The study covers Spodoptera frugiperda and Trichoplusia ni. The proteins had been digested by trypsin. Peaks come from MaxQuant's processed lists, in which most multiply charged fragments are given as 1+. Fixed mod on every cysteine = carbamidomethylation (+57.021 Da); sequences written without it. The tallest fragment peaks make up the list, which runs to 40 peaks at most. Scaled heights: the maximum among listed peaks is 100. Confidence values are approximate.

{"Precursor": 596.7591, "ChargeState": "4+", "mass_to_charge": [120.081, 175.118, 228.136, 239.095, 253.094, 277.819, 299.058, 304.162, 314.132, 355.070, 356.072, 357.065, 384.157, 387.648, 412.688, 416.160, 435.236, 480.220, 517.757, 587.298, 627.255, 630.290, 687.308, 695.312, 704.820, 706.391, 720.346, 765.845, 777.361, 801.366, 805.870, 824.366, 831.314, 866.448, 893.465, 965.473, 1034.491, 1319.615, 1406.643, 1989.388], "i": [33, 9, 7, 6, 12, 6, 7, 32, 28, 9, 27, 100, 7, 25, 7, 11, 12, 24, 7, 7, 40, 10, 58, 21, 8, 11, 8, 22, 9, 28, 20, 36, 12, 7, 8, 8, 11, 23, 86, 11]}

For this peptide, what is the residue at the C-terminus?
That is arginine (R).

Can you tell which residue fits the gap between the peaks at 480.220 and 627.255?
The peaks are 147.035 apart, matching methionine (M) with oxidation with residue mass 147.035.

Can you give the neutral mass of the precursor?
2383.007 Da = 4 × (m/z − 1.00728).

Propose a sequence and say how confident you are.
#1 DHINM(ox)M(ox)GFSGNNPLHGPNDER 99%

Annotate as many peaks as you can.
y1+ (175.118), y2+ (304.162), y5+ (630.290), y6+ (687.308), y7+ (824.366), y7++ (412.688), y9++ (517.757), y12+ (1319.615), y13+ (1406.643), y14++ (777.361), y15++ (805.870), b2+ (253.094), b4+ (480.220), b5+ (627.255), b5++ (314.132), b6++ (387.648), b7+ (831.314), b7++ (416.160), y13-NH3++ (695.312), internal IN (228.136), imm(F) (120.081)

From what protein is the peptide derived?
Purine nucleoside phosphorylase (LOC113496055, A0A7E5VS26, Trichoplusia ni), residues 175 to 195.